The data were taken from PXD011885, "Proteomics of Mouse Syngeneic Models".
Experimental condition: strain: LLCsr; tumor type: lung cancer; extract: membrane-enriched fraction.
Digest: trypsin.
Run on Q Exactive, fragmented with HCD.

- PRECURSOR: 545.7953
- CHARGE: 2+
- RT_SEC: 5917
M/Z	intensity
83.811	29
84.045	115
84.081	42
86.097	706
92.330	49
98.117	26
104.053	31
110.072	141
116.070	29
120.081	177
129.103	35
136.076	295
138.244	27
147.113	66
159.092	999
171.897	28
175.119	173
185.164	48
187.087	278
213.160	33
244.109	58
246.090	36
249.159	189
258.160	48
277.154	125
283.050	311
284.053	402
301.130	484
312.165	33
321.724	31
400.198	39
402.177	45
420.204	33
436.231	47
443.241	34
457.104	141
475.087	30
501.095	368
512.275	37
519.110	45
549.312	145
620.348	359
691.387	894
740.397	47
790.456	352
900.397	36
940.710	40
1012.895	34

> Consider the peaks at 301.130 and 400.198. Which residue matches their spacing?
The interval measures 99.068 and matches valine (V), residue mass 99.068.

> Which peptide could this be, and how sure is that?
  GGWVAALNFR 0.99

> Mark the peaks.
y1 = 175.119 | y3 = 436.231 | y4 = 549.312 | y5 = 620.348 | y6 = 691.387 | y7 = 790.456 | b3 = 301.130 | b4 = 400.198 | int. GW = 244.109 | immonium L/I = 86.097 | immonium F = 120.081 | immonium W = 159.092

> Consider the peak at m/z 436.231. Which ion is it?
Assignment for m/z 436.231: y3, i.e. the last 3 residues (NFR), charge 1+.

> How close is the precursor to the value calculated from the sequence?
The m/z calculates to 545.7933, so the error is +3.7 ppm.

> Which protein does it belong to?
Bcl-2 homologous antagonist/killer (Bak1, O08734), residues 173 to 182.

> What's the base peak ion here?
That's immonium W at m/z 159.092, in other words the immonium ion of tryptophan.